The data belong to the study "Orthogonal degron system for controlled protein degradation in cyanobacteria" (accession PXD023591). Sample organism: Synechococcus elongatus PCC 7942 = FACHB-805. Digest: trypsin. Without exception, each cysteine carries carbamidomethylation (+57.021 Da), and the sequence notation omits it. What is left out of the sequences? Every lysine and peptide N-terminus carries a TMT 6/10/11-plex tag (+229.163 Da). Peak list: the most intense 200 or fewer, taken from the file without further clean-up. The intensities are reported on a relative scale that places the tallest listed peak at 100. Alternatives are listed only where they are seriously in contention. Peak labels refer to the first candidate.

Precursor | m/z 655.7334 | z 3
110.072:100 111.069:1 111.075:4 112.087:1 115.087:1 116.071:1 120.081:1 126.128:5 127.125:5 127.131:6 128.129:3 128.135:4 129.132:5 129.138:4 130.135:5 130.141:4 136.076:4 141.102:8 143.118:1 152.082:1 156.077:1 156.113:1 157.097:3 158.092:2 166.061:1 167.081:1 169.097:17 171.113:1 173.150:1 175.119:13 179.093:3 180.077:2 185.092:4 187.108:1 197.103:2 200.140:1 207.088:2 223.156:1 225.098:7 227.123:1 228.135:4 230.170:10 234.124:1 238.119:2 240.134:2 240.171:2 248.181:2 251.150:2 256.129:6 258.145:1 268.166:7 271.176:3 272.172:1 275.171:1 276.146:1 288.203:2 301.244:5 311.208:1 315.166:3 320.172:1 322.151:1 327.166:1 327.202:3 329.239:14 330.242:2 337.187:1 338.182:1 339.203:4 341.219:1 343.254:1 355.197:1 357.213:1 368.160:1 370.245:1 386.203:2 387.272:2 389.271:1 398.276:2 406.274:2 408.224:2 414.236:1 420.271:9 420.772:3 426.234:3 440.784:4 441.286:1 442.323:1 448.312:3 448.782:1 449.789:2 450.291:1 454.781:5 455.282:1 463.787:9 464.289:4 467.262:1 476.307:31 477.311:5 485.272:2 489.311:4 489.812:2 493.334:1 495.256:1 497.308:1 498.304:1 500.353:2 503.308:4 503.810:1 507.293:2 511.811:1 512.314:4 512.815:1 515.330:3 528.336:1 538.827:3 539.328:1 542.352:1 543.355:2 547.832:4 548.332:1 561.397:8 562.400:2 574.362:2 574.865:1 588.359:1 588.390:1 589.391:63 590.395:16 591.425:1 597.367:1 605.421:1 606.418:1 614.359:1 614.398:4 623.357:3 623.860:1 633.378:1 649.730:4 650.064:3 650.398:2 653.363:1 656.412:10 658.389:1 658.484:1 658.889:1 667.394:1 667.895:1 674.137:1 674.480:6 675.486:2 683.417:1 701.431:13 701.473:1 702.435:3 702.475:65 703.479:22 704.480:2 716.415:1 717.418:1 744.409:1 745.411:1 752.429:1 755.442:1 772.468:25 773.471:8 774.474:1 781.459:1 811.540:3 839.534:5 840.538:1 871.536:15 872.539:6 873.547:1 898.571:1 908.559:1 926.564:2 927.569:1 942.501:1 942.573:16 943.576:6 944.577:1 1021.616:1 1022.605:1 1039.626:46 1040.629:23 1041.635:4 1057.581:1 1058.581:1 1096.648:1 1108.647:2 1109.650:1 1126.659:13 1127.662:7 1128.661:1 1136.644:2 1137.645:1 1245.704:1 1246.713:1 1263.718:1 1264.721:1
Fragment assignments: 175.119 is y1 | 288.203 is y2 | 387.272 is y3 | 515.330 is y4 | 614.398 is y5 | 701.431 is y6 | 772.468 is y7 | 871.536 is y8 | 942.573 is y9 | 1039.626 is y10 | 1126.659 is y11 | 1263.718 is y12 | 329.239 is b1 | 476.307 is b2 | 589.391 is b3 | 702.475 is b4 | 839.534 is b5 | 420.271 is b5²⁺ | 926.564 is b6 | 463.787 is b6²⁺ | 512.314 is b7²⁺ | 547.832 is b8²⁺ | 597.367 is b9²⁺ | 158.092 is y1-NH3 | 271.176 is y2-NH3 | 370.245 is y3-NH3 | 498.304 is y4-NH3 | 683.417 is y6-H2O | 755.442 is y7-NH3 | 1021.616 is y10-H2O | 1022.605 is y10-NH3 | 1108.647 is y11-H2O | 1245.704 is y12-H2O | 623.357 is y12-H2O²⁺ | 908.559 is b6-H2O | 454.781 is b6-H2O²⁺ | 503.308 is b7-H2O²⁺ | 538.827 is b8-H2O²⁺ | 588.359 is b9-H2O²⁺ | 667.394 is b11-H2O²⁺ | 301.244 is a1 | 448.312 is a2 | 561.397 is a3 | 674.480 is a4 | 811.540 is a5 | 898.571 is a6 | 649.730 is prec-H2O³⁺ | 141.102 is int(PA-CO) | 143.118 is int(AV-CO) | 157.097 is int(SP-CO) | 167.081 is int(SP-H2O) | 169.097 is int(PA) | 171.113 is int(AV) | 185.092 is int(SP) | 187.108 is int(SV) | 197.103 is int(HS-CO) | 200.140 is int(VQ-CO) | 207.088 is int(HS-H2O) | 223.156 is int(LH-CO) | 225.098 is int(HS) | 228.135 is int(VQ) | 238.119 is int(SPA-H2O) | 240.134 is int(VAS-H2O) | 251.150 is int(LH) | 256.129 is int(SPA) | 258.145 is int(VAS) | 268.166 is int(PAV) | 315.166 is int(SVQ) | 320.172 is int(LHS-H2O) | 322.151 is int(HSP) | 327.202 is int(VQV) | 338.182 is int(LHS) | 339.203 is int(PAVA) | 341.219 is int(QVL) | 355.197 is int(SPAV) | 357.213 is int(VASV) | 386.203 is int(ASVQ) | 414.236 is int(SVQV) | 426.234 is int(PAVAS) | 110.072 is H immonium | 112.087 is R-NH3 immonium | 120.081 is F immonium | 230.170 is intact tag | 126.128 is reporter ion | 127.125 is reporter ion | 127.131 is reporter ion | 128.129 is reporter ion | 128.135 is reporter ion | 129.132 is reporter ion | 129.138 is reporter ion | 130.135 is reporter ion | 130.141 is reporter ion | 111.075 is H immonium iso1 | 330.242 is b1 iso1 | 420.772 is b5²⁺ iso1 | 455.282 is b6-H2O²⁺ iso1 | 464.289 is b6²⁺ iso1 | 477.311 is b2 iso1 | 503.810 is b7-H2O²⁺ iso1 | 512.815 is b7²⁺ iso1 | 539.328 is b8-H2O²⁺ iso1 | 548.332 is b8²⁺ iso1 | 562.400 is a3 iso1 | 590.395 is b3 iso1 | 623.860 is y12-H2O²⁺ iso1 | 650.064 is prec-H2O³⁺ iso1 | 650.398 is prec-H2O³⁺ iso2 | 667.895 is b11-H2O²⁺ iso1 | 675.486 is a4 iso1 | 702.435 is y6 iso1 | 703.479 is b4 iso1 | 704.480 is b4 iso2 | 773.471 is y7 iso1 | 774.474 is y7 iso2 | 840.538 is b5 iso1 | 872.539 is y8 iso1 | 873.547 is y8 iso2 | 927.569 is b6 iso1 | 943.576 is y9 iso1 | 944.577 is y9 iso2 | 1040.629 is y10 iso1 | 1041.635 is y10 iso2 | 1109.650 is y11-H2O iso1 | 1127.662 is y11 iso1 | 1128.661 is y11 iso2 | 1246.713 is y12-H2O iso1 | 1264.721 is y12 iso1
Proposed peptides:
* VFLLHSPAVASVQVLR, probability 99%
Chemical formula: C89[13C]4H154N23[15N]O22 | Monoisotopic mass: 1964.1774 Da | Precursor error: +0.5 ppm | Matched intensity: 89% | Bonds covered: 15 of 15 | Neutral mass: 1964.178 Da